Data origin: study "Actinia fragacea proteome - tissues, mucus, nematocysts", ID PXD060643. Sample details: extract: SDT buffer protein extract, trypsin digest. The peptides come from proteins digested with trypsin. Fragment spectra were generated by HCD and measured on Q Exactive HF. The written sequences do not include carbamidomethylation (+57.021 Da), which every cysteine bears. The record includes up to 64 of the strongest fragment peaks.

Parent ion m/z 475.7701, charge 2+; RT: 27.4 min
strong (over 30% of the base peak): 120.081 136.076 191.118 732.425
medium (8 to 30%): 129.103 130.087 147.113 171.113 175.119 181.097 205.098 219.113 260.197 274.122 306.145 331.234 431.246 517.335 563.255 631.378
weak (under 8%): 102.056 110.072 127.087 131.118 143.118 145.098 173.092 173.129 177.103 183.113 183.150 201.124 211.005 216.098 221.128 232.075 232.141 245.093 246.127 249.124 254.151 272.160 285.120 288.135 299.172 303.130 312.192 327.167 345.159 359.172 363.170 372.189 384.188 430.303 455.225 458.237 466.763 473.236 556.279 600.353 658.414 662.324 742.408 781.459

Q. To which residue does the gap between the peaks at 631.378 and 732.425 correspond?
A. The gap comes to 101.047. The residue that fits is threonine (T), residue mass 101.048.

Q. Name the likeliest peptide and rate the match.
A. AFTNSVALK 99%

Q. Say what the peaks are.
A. 120.081 is immonium F | 191.118 is a2 | 732.425 is y7 | 129.103 is y1-H2O | 147.113 is y1 | 219.113 is b2 | 631.378 is y6 | 331.234 is y3 | 431.246 is y8-H2O²⁺ | 130.087 is y1-NH3 | 517.335 is y5 | 171.113 is int. VA | 260.197 is y2 | 216.098 is int. TN | 345.159 is int. FTN-H2O | 430.303 is y4 | 363.170 is int. FTN | 466.763 is prec-H2O²⁺ | 221.128 is int. FT-CO | 372.189 is int. NSVA | 249.124 is int. FT | 143.118 is int. VA-CO | 303.130 is int. TNS | 285.120 is int. TNS-H2O

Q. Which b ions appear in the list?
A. b2.

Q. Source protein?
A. Uncharacterized protein LOC116306472 isoform X1 (LOC116306472, A0A6P8J2W0, Actinia tenebrosa), residues 154 to 162 (other genes whose proteins hold it: 1).